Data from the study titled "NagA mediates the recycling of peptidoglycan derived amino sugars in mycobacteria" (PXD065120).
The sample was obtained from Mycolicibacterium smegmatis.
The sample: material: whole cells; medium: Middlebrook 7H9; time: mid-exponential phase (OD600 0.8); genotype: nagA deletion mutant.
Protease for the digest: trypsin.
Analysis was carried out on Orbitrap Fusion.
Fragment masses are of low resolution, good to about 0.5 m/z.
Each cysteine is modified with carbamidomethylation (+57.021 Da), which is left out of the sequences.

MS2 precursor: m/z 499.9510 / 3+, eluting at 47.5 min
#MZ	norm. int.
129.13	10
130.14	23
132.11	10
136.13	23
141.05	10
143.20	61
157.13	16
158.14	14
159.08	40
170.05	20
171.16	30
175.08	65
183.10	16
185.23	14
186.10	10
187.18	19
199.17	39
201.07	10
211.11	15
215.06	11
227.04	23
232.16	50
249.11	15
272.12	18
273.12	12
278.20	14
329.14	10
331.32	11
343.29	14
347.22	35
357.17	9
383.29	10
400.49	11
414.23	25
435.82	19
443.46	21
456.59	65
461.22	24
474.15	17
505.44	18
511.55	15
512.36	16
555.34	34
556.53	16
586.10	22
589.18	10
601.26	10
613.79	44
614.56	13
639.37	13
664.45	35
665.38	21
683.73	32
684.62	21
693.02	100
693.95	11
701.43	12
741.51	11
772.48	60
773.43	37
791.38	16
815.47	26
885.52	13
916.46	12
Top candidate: IGTGGLELEVTRPR
How sure: very high, 99%
Mods: none; Formula: C64H112N20O21; Precursor mass error: +0.1 ppm; Explained intensity: 29%; Backbone bonds with an ion: 5 of 13; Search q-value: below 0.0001; Protein: Mosc domain protein (MSMEG_3483, A0QXZ9); Organism: Mycolicibacterium smegmatis
Labelled peaks:
* 143.20 = a2
* 157.13 = y1-18
* 171.16 = b2
* 175.08 = y1
* 272.12 = y2 or b3
* 329.14 = b4
* 435.82 = y7^2+ or b9^2+
* 443.46 = y12^3+
* 613.79 = y11^2+ or b12^2+
* 664.45 = y12^2+
* 693.02 = y13^2+
* 741.51 = b8